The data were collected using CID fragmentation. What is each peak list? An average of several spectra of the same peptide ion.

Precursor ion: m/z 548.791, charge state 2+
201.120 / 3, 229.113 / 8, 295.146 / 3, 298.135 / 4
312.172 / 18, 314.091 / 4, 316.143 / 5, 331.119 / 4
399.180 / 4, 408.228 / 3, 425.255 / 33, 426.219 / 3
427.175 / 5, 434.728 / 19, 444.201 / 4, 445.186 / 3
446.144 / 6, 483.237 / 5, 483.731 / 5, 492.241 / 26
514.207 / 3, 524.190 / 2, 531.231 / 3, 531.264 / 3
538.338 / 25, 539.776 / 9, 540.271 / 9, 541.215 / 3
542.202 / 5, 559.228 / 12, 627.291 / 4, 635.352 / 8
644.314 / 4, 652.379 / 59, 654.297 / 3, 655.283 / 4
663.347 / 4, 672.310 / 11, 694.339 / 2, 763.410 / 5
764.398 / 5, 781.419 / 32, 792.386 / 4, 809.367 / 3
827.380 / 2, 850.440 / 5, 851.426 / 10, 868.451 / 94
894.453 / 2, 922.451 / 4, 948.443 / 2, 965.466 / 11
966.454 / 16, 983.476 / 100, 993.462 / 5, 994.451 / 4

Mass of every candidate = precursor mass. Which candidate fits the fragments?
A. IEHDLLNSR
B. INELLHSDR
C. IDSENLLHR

C, sequence IDSENLLHR. Matched b and y ions per candidate: 3 for A, 3 for B and 15 for C.

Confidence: 0.99
Peak assignments: 201.120 [a(2)]; 229.113 [b(2)]; 295.146 [y(2)-17]; 298.135 [b(3)-18]; 312.172 [y(2)]; 316.143 [b(3)]; 331.119 [SEN internal]; 408.228 [y(3)-17]; 425.255 [y(3)]; 426.219 [y(7)-17(2+)]; 427.175 [b(4)-18]; 434.728 [y(7)(2+)]; 444.201 [SENL internal]; 445.186 [b(4)]; 446.144 [DSEN internal]; 483.237 [y(8)-18(2+)]; 483.731 [y(8)-17(2+)]; 492.241 [y(8)(2+)]; 531.231 [a(5)]; 538.338 [y(4)]; 539.776 [precursor-18(2+)]; 540.271 [precursor-17(2+)]; 541.215 [b(5)-18]; 542.202 [b(5)-17]; 559.228 [b(5)]; 635.352 [y(5)-17]; 644.314 [a(6)]; 652.379 [y(5)]; 654.297 [b(6)-18]; 655.283 [b(6)-17]; 672.310 [b(6)]; 763.410 [y(6)-18]; 764.398 [y(6)-17]; 781.419 [y(6)]; 850.440 [y(7)-18]; 851.426 [y(7)-17]; 868.451 [y(7)]; 894.453 [a(8)]; 922.451 [b(8)]; 965.466 [y(8)-18]; 966.454 [y(8)-17]; 983.476 [y(8)]